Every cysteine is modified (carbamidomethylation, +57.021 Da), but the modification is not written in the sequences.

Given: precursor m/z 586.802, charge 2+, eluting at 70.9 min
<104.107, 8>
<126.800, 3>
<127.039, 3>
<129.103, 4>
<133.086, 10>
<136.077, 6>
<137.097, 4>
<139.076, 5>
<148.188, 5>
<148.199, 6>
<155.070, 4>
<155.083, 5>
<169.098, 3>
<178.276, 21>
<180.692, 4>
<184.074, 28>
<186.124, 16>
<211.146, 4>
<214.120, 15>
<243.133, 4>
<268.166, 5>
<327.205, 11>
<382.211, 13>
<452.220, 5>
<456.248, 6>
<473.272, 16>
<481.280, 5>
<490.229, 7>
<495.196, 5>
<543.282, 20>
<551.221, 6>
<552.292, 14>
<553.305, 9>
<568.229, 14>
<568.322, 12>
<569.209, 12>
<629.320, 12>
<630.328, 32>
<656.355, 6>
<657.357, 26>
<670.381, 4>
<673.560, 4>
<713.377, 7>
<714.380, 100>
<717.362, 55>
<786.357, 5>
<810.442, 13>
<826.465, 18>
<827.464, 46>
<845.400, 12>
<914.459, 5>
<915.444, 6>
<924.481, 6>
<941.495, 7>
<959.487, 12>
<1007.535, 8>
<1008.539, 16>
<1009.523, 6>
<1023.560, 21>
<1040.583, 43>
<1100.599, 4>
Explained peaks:
| m/z | ion |
|---|---|
| 714.38 | c7 |
| 717.36 | y7 |
| 827.46 | c8 |
| 1040.58 | c10 |
| 630.33 | y6 |
| 657.36 | c6 |
| 1023.56 | b10 |
| 543.28 | b5 |
| 473.27 | c4 |
| 186.12 | a2 |
| 214.12 | b2 |
| 382.21 | internal-PGLN |
| 810.44 | b8 |
| 959.49 | y9 |
| 327.21 | b3 |
| 941.50 | c9 |
| 713.38 | c7-H |
| 924.48 | b9 |
| 656.36 | c6-H |
| 456.25 | b4 |
| 268.17 | internal-PGL |
| 155.08 | internal-PG |
| 481.28 | internal-PGLNV |
| 243.13 | internal-IE |
Matches:
#1 NVIESPGLNVM | confident
Molecular formula: C50H85N13O17S
Backbone bonds with an ion: 9 of 10
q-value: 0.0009
Protein: Band 4.1-like protein 5 (EPB41L5, Q9HCM4)
Protein positions: 546-556
Neutral mass: 1171.589 Da

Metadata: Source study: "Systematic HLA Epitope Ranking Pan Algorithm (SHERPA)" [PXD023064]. The analysed material came from Homo sapiens. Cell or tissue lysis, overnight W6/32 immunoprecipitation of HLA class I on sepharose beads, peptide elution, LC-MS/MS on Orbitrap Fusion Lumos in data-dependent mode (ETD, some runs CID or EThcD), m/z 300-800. The peptides were measured without protease digestion. Fragmentation was carried out by EThcD, with Orbitrap Fusion Lumos as the instrument.